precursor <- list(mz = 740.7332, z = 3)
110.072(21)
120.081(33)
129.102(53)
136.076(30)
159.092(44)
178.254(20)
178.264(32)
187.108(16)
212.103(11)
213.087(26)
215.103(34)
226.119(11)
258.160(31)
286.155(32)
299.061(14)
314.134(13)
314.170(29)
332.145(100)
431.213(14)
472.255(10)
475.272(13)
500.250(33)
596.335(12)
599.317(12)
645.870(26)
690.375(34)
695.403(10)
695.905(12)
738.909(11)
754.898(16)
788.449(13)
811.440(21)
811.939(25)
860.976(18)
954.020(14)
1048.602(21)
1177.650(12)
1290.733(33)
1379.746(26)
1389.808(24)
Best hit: VDVWVIEPQGLRFLHVPDT, probability 0.90
Modified residues: none
Chemical formula: C104H158N26O28
Calculated mass: 2219.1739 Da
Precursor mass error: +1.7 ppm
Matched intensity: 64%
Organism: Homo sapiens
Residues the ladder does not order: V1-D2, P8-H15, P17-T19
Peak labels:
imm. H	110.072
imm. F	120.081
imm. W	159.092
a2+	187.108
int. PD	213.087
b2+	215.103
int. PQ	226.119
int. VW-CO	258.160
int. VW	286.155
y3-H2O+	314.134
b3+	314.170
y3+	332.145
y4+	431.213
a4+	472.255
b4+	500.250
b5+	599.317
y12++	690.375
y13++	754.898
y14++	811.440
y14++ iso1	811.939
y15++	860.976
y16++	954.020
y12+	1379.746

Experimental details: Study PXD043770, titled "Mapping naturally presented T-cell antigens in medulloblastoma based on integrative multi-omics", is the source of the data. Species of origin: Homo sapiens. Sample details: material: brain tumor tissue; clinical group: medulloblastoma; extract: HLA class II immunoprecipitation (Tü39 and L243). Enzyme: none (no digestion step). Fragmentation was carried out by HCD, with Orbitrap Fusion Lumos as the instrument.